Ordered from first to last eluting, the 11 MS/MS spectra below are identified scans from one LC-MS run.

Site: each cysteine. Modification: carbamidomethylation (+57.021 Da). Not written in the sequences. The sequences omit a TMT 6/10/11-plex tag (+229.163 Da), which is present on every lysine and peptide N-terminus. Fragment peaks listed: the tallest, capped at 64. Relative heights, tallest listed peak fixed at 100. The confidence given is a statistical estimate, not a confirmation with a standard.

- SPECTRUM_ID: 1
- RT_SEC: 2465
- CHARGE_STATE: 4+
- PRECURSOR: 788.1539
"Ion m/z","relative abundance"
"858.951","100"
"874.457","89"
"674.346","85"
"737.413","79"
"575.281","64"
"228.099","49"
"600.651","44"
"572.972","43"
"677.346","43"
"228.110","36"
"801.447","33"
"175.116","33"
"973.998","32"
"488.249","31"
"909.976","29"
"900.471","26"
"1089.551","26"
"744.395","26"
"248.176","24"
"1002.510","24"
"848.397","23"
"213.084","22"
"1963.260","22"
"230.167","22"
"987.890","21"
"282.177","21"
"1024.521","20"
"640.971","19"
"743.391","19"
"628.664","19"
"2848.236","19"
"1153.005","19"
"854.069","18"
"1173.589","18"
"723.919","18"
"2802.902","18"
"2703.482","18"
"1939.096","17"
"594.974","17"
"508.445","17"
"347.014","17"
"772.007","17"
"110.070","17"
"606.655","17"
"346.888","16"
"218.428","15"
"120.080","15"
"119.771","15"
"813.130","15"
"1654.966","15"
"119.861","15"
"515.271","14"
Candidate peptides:
1. KRQEVSGTEQDTETEVSLVSGQQR, very likely, 90%
Bonds covered: 11 of 23
Organism: Mus musculus
Identified fragments:
* 175.116 = y1 +R
* 488.249 = y4 +GQQ
* 575.281 = y5 +S
* 674.346 = y6 +V
* 874.457 = y8 +SL
* 737.413 = b9²⁺
* 801.447 = b10²⁺ +Q
* 858.951 = b11²⁺ +D
* 572.972 = b11³⁺
* 606.655 = b12³⁺ +T
* 973.998 = b13²⁺ +E
* 1024.521 = b14²⁺ +T
* 900.471 = b12-H2O²⁺
* 230.167 = tag ion

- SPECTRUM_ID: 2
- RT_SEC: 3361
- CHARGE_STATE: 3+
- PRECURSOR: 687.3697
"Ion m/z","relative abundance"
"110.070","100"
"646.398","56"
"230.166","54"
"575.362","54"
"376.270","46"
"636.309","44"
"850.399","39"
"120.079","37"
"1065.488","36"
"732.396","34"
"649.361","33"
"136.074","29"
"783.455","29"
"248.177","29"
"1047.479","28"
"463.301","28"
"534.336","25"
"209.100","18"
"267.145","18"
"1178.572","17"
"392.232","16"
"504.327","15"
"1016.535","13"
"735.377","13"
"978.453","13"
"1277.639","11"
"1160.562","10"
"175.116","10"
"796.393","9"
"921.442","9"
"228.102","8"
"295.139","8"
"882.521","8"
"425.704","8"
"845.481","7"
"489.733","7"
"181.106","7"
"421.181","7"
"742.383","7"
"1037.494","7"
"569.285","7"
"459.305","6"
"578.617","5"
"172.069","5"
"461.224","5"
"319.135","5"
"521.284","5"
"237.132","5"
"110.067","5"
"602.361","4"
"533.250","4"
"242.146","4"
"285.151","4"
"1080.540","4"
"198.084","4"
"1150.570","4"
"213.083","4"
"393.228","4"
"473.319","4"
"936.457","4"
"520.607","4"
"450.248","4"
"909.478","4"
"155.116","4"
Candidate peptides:
1. YGADVDAGSIVHAAQK, near certain, 99%
Bonds covered: 15 of 15
Organism: Mus musculus
Identified fragments:
* 376.270 = y1 +K
* 504.327 = y2 +Q
* 575.362 = y3 +A
* 646.398 = y4 +A
* 783.455 = y5 +H
* 392.232 = y5²⁺
* 882.521 = y6 +V
* 393.228 = b1 +Y
* 450.248 = b2 +G
* 521.284 = b3 +A
* 636.309 = b4 +D
* 735.377 = b5 +V
* 850.399 = b6 +D
* 921.442 = b7 +A
* 978.453 = b8 +G
* 1065.488 = b9 +S
* 1178.572 = b10 +I
* 1277.639 = b11 +V
* 1047.479 = b9-H2O
* 1160.562 = b10-H2O
* 1037.494 = a9
* 1150.570 = a10
* 181.106 = internal HA-CO
* 209.100 = internal HA
* 237.132 = internal VH
* 110.070 = immonium H
* 136.074 = immonium Y
* 230.166 = tag ion

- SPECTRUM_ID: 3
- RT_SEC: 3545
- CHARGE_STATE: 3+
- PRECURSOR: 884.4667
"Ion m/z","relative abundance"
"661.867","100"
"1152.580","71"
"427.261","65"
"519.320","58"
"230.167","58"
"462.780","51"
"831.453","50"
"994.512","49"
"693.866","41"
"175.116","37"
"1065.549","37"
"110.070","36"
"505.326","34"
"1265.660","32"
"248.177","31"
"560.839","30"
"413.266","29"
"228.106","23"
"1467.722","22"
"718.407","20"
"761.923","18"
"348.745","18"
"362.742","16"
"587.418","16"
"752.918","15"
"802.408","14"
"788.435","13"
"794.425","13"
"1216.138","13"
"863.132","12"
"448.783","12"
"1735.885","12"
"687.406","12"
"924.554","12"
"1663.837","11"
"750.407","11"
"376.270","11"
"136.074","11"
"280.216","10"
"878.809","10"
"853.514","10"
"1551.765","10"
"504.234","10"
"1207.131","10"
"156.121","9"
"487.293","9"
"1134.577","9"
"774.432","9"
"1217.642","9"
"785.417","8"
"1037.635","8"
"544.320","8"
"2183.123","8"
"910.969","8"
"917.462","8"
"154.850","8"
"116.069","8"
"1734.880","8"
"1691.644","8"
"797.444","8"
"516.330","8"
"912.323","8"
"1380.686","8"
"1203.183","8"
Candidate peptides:
1. KHEALM(ox)SDLSAYGSSIQALR, near certain, 99%
Bonds covered: 16 of 19
Organism: Mus musculus
Identified fragments:
* 175.116 = y1 +R
* 487.293 = y4 +QAL
* 687.406 = y6 +SI
* 774.432 = y7 +S
* 831.453 = y8 +G
* 994.512 = y9 +Y
* 1065.549 = y10 +A
* 1152.580 = y11 +S
* 1265.660 = y12 +L
* 1380.686 = y13 +D
* 1467.722 = y14 +S
* 587.418 = b1 +K
* 362.742 = b2²⁺ +H
* 853.514 = b3 +E
* 427.261 = b3²⁺
* 924.554 = b4 +A
* 462.780 = b4²⁺
* 1037.635 = b5 +L
* 519.320 = b5²⁺
* 693.866 = b8²⁺ +M(ox)SD
* 750.407 = b9²⁺ +L
* 910.969 = b12²⁺ +SAY
* 1134.577 = y11-H2O
* 1663.837 = y16-CH4SO
* 1734.880 = y17-CH4SO
* 785.417 = b10-NH3²⁺
* 863.132 = precursor-CH4SO³⁺
* 110.070 = immonium H
* 136.074 = immonium Y
* 230.167 = tag ion
* 1735.885 = y17-CH4SO 13C

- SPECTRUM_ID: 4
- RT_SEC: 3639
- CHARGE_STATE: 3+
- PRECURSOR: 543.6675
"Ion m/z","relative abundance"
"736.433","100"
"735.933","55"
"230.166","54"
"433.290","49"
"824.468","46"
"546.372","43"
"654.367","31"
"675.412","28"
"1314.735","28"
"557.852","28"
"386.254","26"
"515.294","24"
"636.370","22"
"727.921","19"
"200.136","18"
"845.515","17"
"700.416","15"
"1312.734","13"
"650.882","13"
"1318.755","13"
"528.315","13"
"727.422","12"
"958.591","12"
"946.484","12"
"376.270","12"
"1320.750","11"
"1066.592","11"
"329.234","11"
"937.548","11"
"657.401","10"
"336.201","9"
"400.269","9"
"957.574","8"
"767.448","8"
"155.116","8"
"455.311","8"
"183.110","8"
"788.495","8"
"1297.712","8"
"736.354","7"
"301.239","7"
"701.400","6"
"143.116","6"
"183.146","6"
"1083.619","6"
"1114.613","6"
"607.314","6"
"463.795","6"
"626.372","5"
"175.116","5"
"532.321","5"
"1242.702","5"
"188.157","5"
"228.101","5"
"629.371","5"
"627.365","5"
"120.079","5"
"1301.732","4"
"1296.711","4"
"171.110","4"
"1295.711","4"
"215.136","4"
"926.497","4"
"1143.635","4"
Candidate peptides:
1. VADRLGLELGK, near certain, 99%
Bonds covered: 10 of 10
Organism: Mus musculus
Identified fragments:
* 376.270 = y1 +K
* 433.290 = y2 +G
* 546.372 = y3 +L
* 675.412 = y4 +E
* 788.495 = y5 +L
* 845.515 = y6 +G
* 958.591 = y7 +L
* 557.852 = y8²⁺ +R
* 650.882 = y10²⁺ +AD
* 329.234 = b1 +V
* 400.269 = b2 +A
* 515.294 = b3 +D
* 336.201 = b4²⁺ +R
* 1083.619 = b8
* 627.365 = b10²⁺ +LG
* 657.401 = y4-H2O
* 654.367 = b4-NH3
* 767.448 = b5-NH3
* 824.468 = b6-NH3
* 937.548 = b7-NH3
* 1066.592 = b8-NH3
* 301.239 = a1
* 143.116 = internal LG-CO
* 171.110 = internal LG
* 230.166 = tag ion

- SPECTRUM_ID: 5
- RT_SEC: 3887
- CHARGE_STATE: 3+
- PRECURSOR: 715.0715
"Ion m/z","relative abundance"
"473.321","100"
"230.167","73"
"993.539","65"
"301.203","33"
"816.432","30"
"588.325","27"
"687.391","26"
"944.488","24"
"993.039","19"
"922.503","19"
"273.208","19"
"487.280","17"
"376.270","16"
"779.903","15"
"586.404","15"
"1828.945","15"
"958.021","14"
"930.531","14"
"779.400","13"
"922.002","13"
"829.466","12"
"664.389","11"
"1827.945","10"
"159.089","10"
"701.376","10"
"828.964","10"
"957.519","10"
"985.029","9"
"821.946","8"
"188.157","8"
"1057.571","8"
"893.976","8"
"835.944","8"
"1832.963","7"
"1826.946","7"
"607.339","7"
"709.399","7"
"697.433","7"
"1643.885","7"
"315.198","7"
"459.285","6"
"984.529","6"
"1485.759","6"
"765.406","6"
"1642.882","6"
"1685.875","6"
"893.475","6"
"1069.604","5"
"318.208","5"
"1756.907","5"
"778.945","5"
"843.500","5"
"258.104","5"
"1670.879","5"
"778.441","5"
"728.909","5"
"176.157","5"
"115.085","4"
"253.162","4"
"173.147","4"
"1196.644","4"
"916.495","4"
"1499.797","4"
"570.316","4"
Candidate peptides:
1. AWTVEQLRSEQLPK, near certain, 99%
Bonds covered: 12 of 13
Organism: Mus musculus
Identified fragments:
* 376.270 = y1 +K
* 473.321 = y2 +P
* 586.404 = y3 +L
* 843.500 = y5 +EQ
* 930.531 = y6 +S
* 664.389 = y9²⁺ +QLR
* 728.909 = y10²⁺ +E
* 778.441 = y11²⁺ +V
* 828.964 = y12²⁺ +T
* 922.002 = y13²⁺ +W
* 301.203 = b1 +A
* 487.280 = b2 +W
* 588.325 = b3 +T
* 687.391 = b4 +V
* 816.432 = b5 +E
* 944.488 = b6 +Q
* 1057.571 = b7 +L
* 607.339 = b8²⁺ +R
* 779.400 = b11²⁺ +SEQ
* 1670.879 = b12 +L
* 835.944 = b12²⁺
* 697.433 = y4-NH3
* 1069.604 = y7-NH3
* 570.316 = b3-H2O
* 1196.644 = b8-NH3
* 273.208 = a1
* 459.285 = a2
* 916.495 = a6
* 1642.882 = a12
* 709.399 = precursor-NH3³⁺
* 258.104 = internal EQ
* 159.089 = immonium W
* 230.167 = tag ion
* 778.945 = y11²⁺ 13C
* 779.903 = b11²⁺ 13C
* 829.466 = y12²⁺ 13C
* 922.503 = y13²⁺ 13C
* 1643.885 = a12 13C

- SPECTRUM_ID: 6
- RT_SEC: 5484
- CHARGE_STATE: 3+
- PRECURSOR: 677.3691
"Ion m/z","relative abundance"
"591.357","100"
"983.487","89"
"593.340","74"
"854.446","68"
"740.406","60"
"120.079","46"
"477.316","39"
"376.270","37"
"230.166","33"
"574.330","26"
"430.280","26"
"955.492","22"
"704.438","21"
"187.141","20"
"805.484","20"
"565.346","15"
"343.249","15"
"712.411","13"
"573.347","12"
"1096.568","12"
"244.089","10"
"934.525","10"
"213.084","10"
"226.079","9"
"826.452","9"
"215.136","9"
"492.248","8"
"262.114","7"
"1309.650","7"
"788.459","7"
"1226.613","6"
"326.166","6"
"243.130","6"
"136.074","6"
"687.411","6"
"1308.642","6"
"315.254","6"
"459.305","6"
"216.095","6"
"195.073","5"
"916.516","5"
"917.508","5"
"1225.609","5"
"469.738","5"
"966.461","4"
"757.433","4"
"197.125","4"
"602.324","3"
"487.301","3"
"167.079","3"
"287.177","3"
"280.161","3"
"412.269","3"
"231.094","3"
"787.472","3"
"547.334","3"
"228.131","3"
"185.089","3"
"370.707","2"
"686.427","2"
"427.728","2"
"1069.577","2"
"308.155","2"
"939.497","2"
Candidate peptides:
1. LSYFNELETINTK, near certain, 99%
Bonds covered: 12 of 12
Organism: Mus musculus
Identified fragments:
* 376.270 = y1 +K
* 477.316 = y2 +T
* 591.357 = y3 +N
* 704.438 = y4 +I
* 805.484 = y5 +T
* 934.525 = y6 +E
* 343.249 = b1 +L
* 430.280 = b2 +S
* 593.340 = b3 +Y
* 740.406 = b4 +F
* 854.446 = b5 +N
* 983.487 = b6 +E
* 1096.568 = b7 +L
* 1225.609 = b8 +E
* 459.305 = y2-H2O
* 573.347 = y3-H2O
* 574.330 = y3-NH3
* 287.177 = y3-H2O²⁺
* 686.427 = y4-H2O
* 687.411 = y4-NH3
* 787.472 = y5-H2O
* 788.459 = y5-NH3
* 916.516 = y6-H2O
* 412.269 = b2-H2O
* 966.461 = b6-NH3
* 1308.642 = b9-H2O
* 315.254 = a1
* 565.346 = a3
* 712.411 = a4
* 826.452 = a5
* 955.492 = a6
* 187.141 = internal TI-CO
* 197.125 = internal TI-H2O
* 213.084 = internal ET-H2O
* 215.136 = internal TI
* 216.095 = internal NT
* 226.079 = internal NE-H2O
* 228.131 = internal IN
* 231.094 = internal ET
* 243.130 = internal EL
* 244.089 = internal NE
* 262.114 = internal FN
* 120.079 = immonium F
* 136.074 = immonium Y
* 230.166 = tag ion
* 1226.613 = b8 13C
* 1309.650 = b9-H2O 13C

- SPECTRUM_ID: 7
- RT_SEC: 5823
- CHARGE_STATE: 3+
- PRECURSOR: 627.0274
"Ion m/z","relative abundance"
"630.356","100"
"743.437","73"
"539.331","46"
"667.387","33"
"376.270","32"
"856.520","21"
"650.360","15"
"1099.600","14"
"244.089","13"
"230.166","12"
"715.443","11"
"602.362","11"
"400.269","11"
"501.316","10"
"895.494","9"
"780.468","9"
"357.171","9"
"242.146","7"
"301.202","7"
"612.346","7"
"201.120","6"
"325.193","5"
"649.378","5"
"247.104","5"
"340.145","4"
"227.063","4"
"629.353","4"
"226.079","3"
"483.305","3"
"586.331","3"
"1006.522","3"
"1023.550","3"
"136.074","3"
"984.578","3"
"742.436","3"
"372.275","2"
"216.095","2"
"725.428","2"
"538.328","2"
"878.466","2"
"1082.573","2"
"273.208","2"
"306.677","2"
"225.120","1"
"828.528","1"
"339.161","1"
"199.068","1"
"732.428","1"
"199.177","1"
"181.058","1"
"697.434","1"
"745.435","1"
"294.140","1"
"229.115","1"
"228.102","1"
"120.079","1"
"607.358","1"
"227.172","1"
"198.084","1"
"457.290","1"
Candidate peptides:
1. AVTEILQDIQYK, near certain, 99%
Bonds covered: 11 of 11
Organism: Mus musculus
Identified fragments:
* 376.270 = y1 +K
* 539.331 = y2 +Y
* 667.387 = y3 +Q
* 780.468 = y4 +I
* 895.494 = y5 +D
* 1023.550 = y6 +Q
* 301.202 = b1 +A
* 400.269 = b2 +V
* 501.316 = b3 +T
* 630.356 = b4 +E
* 743.437 = b5 +I
* 856.520 = b6 +L
* 984.578 = b7 +Q
* 1099.600 = b8 +D
* 649.378 = y3-H2O
* 650.360 = y3-NH3
* 878.466 = y5-NH3
* 1006.522 = y6-NH3
* 483.305 = b3-H2O
* 612.346 = b4-H2O
* 725.428 = b5-H2O
* 1082.573 = b8-NH3
* 273.208 = a1
* 372.275 = a2
* 602.362 = a4
* 715.443 = a5
* 828.528 = a6
* 199.177 = internal IL-CO
* 201.120 = internal VT
* 216.095 = internal QD-CO
* 227.172 = internal IL
* 229.115 = internal DI
* 242.146 = internal LQ
* 244.089 = internal QD
* 357.171 = internal LQD
* 136.074 = immonium Y
* 230.166 = tag ion

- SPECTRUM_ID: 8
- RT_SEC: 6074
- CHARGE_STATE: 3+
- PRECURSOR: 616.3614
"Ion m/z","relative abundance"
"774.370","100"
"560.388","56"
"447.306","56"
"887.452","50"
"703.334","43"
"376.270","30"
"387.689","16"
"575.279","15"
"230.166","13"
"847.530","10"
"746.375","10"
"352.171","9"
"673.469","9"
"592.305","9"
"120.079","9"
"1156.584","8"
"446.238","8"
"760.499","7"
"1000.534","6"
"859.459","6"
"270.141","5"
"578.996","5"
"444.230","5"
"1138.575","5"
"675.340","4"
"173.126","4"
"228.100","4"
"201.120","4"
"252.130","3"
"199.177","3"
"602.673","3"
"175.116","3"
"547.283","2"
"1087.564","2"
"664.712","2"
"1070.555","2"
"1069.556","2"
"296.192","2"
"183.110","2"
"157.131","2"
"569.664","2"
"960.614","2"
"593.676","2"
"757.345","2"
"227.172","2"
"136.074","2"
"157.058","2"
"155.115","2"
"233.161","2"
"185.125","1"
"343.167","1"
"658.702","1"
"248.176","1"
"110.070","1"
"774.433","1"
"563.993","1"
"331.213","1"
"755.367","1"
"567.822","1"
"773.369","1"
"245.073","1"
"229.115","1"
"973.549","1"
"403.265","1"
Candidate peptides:
1. TDEQALLSSILAK, near certain, 99%
Bonds covered: 12 of 12
Organism: Mus musculus
Identified fragments:
* 376.270 = y1 +K
* 447.306 = y2 +A
* 560.388 = y3 +L
* 673.469 = y4 +I
* 760.499 = y5 +S
* 847.530 = y6 +S
* 960.614 = y7 +L
* 331.213 = b1 +T
* 446.238 = b2 +D
* 575.279 = b3 +E
* 703.334 = b4 +Q
* 774.370 = b5 +A
* 887.452 = b6 +L
* 1000.534 = b7 +L
* 1087.564 = b8 +S
* 757.345 = b5-NH3
* 1069.556 = b8-H2O
* 1156.584 = b9-H2O
* 547.283 = a3
* 675.340 = a4
* 746.375 = a5
* 859.459 = a6
* 157.131 = internal AL-CO
* 173.126 = internal LS-CO
* 183.110 = internal LS-H2O
* 185.125 = internal AL
* 199.177 = internal LL-CO
* 201.120 = internal LS
* 227.172 = internal LL
* 245.073 = internal DE
* 230.166 = tag ion
* 1070.555 = b8-H2O 13C

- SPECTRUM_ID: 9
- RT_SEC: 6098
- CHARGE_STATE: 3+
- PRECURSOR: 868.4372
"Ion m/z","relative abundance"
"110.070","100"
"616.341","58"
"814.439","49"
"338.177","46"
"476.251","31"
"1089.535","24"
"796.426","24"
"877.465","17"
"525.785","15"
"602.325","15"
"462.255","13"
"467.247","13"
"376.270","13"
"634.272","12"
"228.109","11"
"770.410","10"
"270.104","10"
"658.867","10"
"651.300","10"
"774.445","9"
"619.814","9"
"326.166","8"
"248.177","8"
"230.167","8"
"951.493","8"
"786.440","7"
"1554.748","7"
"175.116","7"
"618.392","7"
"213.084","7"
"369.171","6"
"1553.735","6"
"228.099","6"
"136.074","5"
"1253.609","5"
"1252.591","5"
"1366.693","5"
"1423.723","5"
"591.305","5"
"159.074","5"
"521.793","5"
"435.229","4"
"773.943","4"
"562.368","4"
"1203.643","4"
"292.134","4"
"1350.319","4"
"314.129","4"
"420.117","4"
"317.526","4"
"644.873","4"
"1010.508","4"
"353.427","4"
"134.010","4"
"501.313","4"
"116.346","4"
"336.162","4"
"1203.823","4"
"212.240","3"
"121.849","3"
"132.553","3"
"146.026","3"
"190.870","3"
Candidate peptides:
1. LGTDPTHVMGLYPDLLPTDYR, near certain, 99%
Bonds covered: 13 of 20
Identified fragments:
* 175.116 = y1 +R
* 338.177 = y2 +Y
* 651.300 = y5 +PTD
* 877.465 = y7 +LL
* 1089.535 = y9 +PD
* 1252.591 = y10 +Y
* 1553.735 = y13 +MGL
* 501.313 = b3 +LGT
* 616.341 = b4 +D
* 814.439 = b6 +PT
* 951.493 = b7 +H
* 476.251 = b7²⁺
* 525.785 = b8²⁺ +V
* 591.305 = b9²⁺ +M
* 619.814 = b10²⁺ +G
* 634.272 = y5-NH3
* 796.426 = b6-H2O
* 467.247 = b7-H2O²⁺
* 786.440 = a6
* 159.074 = internal GT
* 213.084 = internal DP
* 314.129 = internal TDP
* 326.166 = internal PDL
* 336.162 = internal PTH
* 435.229 = internal PTHV
* 110.070 = immonium H
* 136.074 = immonium Y
* 230.167 = tag ion
* 1554.748 = y13 13C

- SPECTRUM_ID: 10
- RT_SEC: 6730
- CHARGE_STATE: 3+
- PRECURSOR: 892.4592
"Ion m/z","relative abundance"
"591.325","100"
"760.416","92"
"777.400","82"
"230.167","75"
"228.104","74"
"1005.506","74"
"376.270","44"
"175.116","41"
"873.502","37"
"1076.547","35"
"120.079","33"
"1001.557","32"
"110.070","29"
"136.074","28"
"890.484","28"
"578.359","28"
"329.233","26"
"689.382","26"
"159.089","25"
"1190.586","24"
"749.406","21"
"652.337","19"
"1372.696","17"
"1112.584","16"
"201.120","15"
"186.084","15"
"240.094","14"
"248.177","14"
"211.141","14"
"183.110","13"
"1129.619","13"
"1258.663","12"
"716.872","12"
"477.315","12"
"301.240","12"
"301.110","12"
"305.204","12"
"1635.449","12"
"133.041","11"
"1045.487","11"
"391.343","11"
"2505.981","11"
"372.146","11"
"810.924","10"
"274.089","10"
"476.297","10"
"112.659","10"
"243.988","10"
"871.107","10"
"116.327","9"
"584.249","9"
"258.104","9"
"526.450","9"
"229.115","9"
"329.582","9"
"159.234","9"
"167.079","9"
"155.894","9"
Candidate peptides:
1. VFDWIDANLNEQQIASNTLVR, near certain, 99%
Bonds covered: 16 of 20
Organism: Mus musculus
Identified fragments:
* 175.116 = y1 +R
* 689.382 = y6
* 760.416 = y7 +A
* 873.502 = y8 +I
* 1001.557 = y9 +Q
* 1129.619 = y10 +Q
* 1258.663 = y11 +E
* 1372.696 = y12 +N
* 329.233 = b1 +V
* 476.297 = b2 +F
* 591.325 = b3 +D
* 777.400 = b4 +W
* 890.484 = b5 +I
* 1005.506 = b6 +D
* 1076.547 = b7 +A
* 1190.586 = b8 +N
* 1112.584 = y10-NH3
* 301.240 = a1
* 749.406 = a4
* 186.084 = internal AN
* 201.120 = internal ID-CO
* 229.115 = internal ID
* 240.094 = internal EQ-H2O
* 258.104 = internal EQ
* 301.110 = internal DAN
* 372.146 = internal NEQ
* 120.079 = immonium F
* 159.089 = immonium W
* 230.167 = tag ion

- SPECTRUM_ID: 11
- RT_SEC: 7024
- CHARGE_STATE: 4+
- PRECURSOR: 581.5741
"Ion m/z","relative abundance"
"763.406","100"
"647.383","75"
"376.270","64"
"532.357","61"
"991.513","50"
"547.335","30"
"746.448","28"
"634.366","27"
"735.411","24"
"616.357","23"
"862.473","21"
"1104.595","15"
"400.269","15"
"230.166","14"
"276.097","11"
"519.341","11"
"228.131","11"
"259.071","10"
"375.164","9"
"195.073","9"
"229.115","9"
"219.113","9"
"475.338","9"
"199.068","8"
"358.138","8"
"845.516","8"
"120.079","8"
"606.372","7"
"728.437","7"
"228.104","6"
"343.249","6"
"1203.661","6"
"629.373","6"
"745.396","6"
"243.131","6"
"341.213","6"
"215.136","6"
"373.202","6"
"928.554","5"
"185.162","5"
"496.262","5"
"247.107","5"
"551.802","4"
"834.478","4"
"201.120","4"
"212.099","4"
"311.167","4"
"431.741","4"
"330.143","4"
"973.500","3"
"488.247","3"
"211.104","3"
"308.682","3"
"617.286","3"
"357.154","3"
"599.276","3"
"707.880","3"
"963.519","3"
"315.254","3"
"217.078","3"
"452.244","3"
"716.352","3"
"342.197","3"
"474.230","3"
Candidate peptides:
1. LGFSEVELVQM(ox)VVDGVK, near certain, 99%
Bonds covered: 15 of 16
Organism: Mus musculus
Identified fragments:
* 376.270 = y1 +K
* 475.338 = y2 +V
* 532.357 = y3 +G
* 647.383 = y4 +D
* 746.448 = y5 +V
* 845.516 = y6 +V
* 343.249 = b1 +L
* 400.269 = b2 +G
* 547.335 = b3 +F
* 634.366 = b4 +S
* 763.406 = b5 +E
* 862.473 = b6 +V
* 991.513 = b7 +E
* 1104.595 = b8 +L
* 1203.661 = b9 +V
* 629.373 = y4-H2O
* 728.437 = y5-H2O
* 928.554 = y7-CH4SO
* 551.802 = y8-H2O²⁺
* 616.357 = b4-H2O
* 745.396 = b5-H2O
* 973.500 = b7-H2O
* 315.254 = a1
* 519.341 = a3
* 606.372 = a4
* 735.411 = a5
* 834.478 = a6
* 963.519 = a7
* 199.068 = internal SE-H2O
* 201.120 = internal EV-CO
* 211.104 = internal EV-H2O
* 215.136 = internal EL-CO
* 217.078 = internal SE
* 219.113 = internal M(ox)V-CO
* 228.131 = internal VQ
* 229.115 = internal EV
* 243.131 = internal EL
* 247.107 = internal M(ox)V
* 276.097 = internal QM(ox)
* 341.213 = internal LVQ
* 342.197 = internal VEL
* 375.164 = internal VQM(ox)
* 474.230 = internal VQM(ox)V
* 488.247 = internal LVQM(ox)
* 120.079 = immonium F
* 230.166 = tag ion

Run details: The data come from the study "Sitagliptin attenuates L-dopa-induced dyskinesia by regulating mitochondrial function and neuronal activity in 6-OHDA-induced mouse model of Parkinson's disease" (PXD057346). Source species: Mus musculus. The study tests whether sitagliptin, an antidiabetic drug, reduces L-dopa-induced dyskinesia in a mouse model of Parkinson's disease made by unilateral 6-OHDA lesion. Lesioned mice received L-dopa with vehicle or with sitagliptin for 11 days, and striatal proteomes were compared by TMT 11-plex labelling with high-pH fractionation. For digestion, trypsin was used. Instrument: Orbitrap Exploris 240 (fragmentation by HCD).